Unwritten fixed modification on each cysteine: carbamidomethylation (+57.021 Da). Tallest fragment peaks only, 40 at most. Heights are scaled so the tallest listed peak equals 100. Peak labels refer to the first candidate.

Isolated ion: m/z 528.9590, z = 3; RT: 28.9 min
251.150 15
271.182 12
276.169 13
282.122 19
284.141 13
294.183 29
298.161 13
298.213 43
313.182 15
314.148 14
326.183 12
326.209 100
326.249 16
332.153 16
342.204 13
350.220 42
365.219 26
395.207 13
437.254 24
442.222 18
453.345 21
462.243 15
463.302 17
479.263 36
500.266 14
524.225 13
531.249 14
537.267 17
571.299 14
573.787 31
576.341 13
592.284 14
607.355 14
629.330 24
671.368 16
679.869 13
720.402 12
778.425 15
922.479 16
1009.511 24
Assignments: 251.150 -> int LH; 282.122 -> int HSG; 294.183 -> y2; 298.213 -> a3; 326.209 -> b3; 350.220 -> int VLH; 365.219 -> y3; 395.207 -> int LHSG; 437.254 -> int VLHS; 462.243 -> y4-NH3; 463.302 -> int LVLH; 479.263 -> y4; 573.787 -> y11 2+; 607.355 -> y5; 679.869 -> y13 2+; 720.402 -> b7; 778.425 -> y7; 922.479 -> y9; 1009.511 -> y10
First choice: [Acetyl]-ALVLHSGSGNKNAFK (prob. 99%)
PTMs: acetylation on the N-terminus
Chemical formula: C70H113N21O21
Theoretical neutral mass: 1583.8420 Da
Precursor mass error: +8.3 ppm
Matched intensity: 61%
Cleavages seen: 11 of 14
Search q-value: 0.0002
Protein match: Elongation factor 1-gamma 2 (LOC123411776, M0WF40)
Protein's organism: Hordeum vulgare
Neutral mass: 1583.855 Da
Order taken from the database: A1-L2, G9-N10, F14-K15

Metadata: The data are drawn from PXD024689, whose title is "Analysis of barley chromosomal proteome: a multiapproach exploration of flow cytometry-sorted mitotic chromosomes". Material from Hordeum vulgare was analysed. Sample details: strain: Morex. Enzyme: trypsin. Instrument | maXis.